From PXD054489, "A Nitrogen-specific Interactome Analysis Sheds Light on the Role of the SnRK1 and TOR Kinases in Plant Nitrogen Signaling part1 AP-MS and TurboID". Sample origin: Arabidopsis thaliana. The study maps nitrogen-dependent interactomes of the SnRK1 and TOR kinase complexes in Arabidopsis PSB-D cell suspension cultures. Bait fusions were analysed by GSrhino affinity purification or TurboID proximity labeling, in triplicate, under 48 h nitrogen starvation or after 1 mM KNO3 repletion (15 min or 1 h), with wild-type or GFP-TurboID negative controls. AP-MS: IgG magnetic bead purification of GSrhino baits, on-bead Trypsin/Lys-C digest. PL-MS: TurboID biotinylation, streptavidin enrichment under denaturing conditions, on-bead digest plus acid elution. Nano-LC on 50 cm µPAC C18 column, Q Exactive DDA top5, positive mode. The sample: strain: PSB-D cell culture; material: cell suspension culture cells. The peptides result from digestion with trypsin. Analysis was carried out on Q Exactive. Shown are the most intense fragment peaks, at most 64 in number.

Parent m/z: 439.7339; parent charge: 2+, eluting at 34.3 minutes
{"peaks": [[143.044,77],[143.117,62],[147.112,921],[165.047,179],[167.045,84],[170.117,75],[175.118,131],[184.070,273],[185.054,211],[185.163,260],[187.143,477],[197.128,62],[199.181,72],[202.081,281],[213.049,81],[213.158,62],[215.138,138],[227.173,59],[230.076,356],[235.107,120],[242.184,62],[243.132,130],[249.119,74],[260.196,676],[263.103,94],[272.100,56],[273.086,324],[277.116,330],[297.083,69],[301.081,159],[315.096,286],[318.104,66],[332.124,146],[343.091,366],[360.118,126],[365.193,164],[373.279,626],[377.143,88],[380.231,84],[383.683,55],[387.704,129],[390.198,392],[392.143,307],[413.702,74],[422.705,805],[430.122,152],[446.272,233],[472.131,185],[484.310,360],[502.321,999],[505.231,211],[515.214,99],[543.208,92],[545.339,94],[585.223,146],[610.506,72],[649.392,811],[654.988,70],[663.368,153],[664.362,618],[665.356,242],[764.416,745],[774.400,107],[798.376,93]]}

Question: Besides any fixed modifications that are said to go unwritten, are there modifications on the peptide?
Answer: No, none.

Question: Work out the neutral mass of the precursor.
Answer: That works out to 877.453 Da: (m/z − 1.00728) × 2.

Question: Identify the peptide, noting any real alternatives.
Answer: NDFELIK, firm

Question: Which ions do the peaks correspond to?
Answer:
- y4, 502.321
- y1, 147.112
- y5, 649.392
- y6, 764.416
- y2, 260.196
- y3, 373.279
- FEL internal, 390.198
- y4-H2O, 484.310
- b2, 230.076
- FE internal, 277.116
- DFE internal, 392.143
- a2, 202.081
- DFEL internal, 505.231
- EL-CO internal, 215.138
- EL internal, 243.132
- b3-NH3, 360.118
- DF-CO internal, 235.107
- DF internal, 263.103
- b3, 377.143
- b2-NH3, 213.049
- LI-CO internal, 199.181
- y2-H2O, 242.184
- LI internal, 227.173

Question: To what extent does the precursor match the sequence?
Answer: We calculate m/z 439.7345, so the error is -1.5 ppm.

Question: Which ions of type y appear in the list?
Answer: y1, y2, y3, y4, y5 and y6.

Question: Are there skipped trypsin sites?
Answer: The peptide contains none.

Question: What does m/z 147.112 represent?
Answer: The ion at m/z 147.112 is y1, corresponding to the last residue (K), charge 1+.